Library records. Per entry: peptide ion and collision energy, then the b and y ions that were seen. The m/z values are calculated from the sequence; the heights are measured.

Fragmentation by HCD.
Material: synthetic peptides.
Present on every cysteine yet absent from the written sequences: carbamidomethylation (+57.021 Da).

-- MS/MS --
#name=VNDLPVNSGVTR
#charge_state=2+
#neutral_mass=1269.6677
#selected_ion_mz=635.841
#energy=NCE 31
ProductMz, Rel. Int. %, label
175.119, 1, y1
214.119, 9, b2
276.167, 1, y2
329.146, 65, b3
415.230, 11, y8^2+
432.257, 2, y4
442.230, 4, b4
471.772, 3, y9^2+
519.289, 3, y5
633.331, 7, y6
732.400, 5, y7
829.453, 100, y8
942.537, 6, y9
1057.564, 10, y10
1171.607, 2, y11

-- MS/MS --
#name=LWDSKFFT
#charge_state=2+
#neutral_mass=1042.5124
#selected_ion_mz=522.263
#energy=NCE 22
ProductMz, Rel. Int. %, label
120.066, 14, y1
267.134, 3, y2
300.171, 49, b2
415.198, 7, b3
462.734, 5, b7^2+
465.721, 8, y7^2+
502.230, 1, b4
542.297, 1, y4
629.329, 10, y5
630.325, 3, b5
744.356, 100, y6
777.393, 5, b6
924.461, 16, b7
930.436, 20, y7

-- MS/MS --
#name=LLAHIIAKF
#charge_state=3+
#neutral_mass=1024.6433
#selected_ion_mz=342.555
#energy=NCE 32
ProductMz, Rel. Int. %, label
166.086, 97, y1
183.113, 5, y3^2+
227.175, 15, b2
294.181, 49, y2
298.213, 8, b3
364.726, 40, y6^2+
365.218, 41, y3
400.245, 14, y7^2+
435.271, 100, b4
456.787, 10, y8^2+
478.302, 31, y4
548.355, 25, b5
591.386, 30, y5
728.445, 7, y6